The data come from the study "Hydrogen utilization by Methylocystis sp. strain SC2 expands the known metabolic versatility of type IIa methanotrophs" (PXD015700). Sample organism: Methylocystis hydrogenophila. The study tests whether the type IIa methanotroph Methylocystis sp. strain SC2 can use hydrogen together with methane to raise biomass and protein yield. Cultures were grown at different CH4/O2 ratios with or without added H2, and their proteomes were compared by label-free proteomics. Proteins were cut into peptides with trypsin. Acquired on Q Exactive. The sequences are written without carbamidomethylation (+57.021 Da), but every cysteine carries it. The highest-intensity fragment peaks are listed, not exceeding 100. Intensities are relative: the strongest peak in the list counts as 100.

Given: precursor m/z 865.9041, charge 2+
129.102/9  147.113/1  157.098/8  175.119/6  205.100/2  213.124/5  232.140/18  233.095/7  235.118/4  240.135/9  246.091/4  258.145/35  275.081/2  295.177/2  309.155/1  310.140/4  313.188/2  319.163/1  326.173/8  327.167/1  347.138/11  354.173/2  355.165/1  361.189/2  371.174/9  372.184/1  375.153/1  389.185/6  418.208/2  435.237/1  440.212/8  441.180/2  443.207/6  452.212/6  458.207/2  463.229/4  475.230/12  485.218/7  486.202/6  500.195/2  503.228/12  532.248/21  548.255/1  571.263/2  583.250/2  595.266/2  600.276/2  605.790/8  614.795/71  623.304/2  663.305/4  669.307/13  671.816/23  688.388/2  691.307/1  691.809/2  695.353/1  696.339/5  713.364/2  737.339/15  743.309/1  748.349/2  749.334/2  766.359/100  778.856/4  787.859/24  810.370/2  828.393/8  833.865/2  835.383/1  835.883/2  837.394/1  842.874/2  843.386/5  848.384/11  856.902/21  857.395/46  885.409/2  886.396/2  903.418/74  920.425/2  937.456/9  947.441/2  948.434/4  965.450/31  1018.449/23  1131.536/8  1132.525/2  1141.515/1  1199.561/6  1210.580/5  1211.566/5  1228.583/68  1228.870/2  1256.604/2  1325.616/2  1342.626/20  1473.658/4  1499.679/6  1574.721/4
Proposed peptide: GVTMNPIDHPHGGGEGR
Estimated confidence: 99%
Close rivals: nothing close
Modified residues: none
Theoretical neutral mass: 1729.7955 Da
Bonds covered: 15 of 16
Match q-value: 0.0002
Precursor neutral mass: 1729.794 Da
Peaks accounted for:
- y(1), 175.119
- y(2), 232.140
- y(4), 418.208
- y(5), 475.230
- y(6), 532.248
- y(7), 669.307
- y(8), 766.359
- y(9), 903.418
- y(9)²⁺, 452.212
- y(10), 1018.449
- y(11), 1131.536
- y(12), 1228.583
- y(12)²⁺, 614.795
- y(13), 1342.626
- y(13)²⁺, 671.816
- y(14), 1473.658
- y(14)²⁺, 737.339
- y(15), 1574.721
- y(15)²⁺, 787.859
- y(16)²⁺, 837.394
- b(2), 157.098
- b(3), 258.145
- b(4), 389.185
- b(5), 503.228
- b(6), 600.276
- b(7), 713.364
- b(8), 828.393
- b(9), 965.450
- b(11), 1199.561
- b(15), 1499.679
- b(16)²⁺, 778.856
- y(8)-H2O, 748.349
- y(8)-NH3, 749.334
- y(9)-H2O, 885.409
- y(9)-NH3, 886.396
- y(9)-H2O²⁺, 443.207
- y(12)-H2O, 1210.580
- y(12)-NH3, 1211.566
- y(12)-H2O²⁺, 605.790
- y(13)-NH3²⁺, 663.305
- b(3)-H2O, 240.135
- b(4)-H2O, 371.174
- b(5)-H2O, 485.218
- b(5)-NH3, 486.202
- b(6)-NH3, 583.250
- b(7)-H2O, 695.353
- b(7)-NH3, 696.339
- b(9)-H2O, 947.441
- b(9)-NH3, 948.434
- a(2), 129.102
- a(4), 361.189
- a(9), 937.456
- p-H2O²⁺, 856.902
- p-NH3²⁺, 857.395
- internal TM-CO, 205.100
- internal TM, 233.095
- internal HP, 235.118
- internal MN, 246.091
- internal PID, 326.173
- internal TMN, 347.138
- internal NPID, 440.212
- internal PIDH, 463.229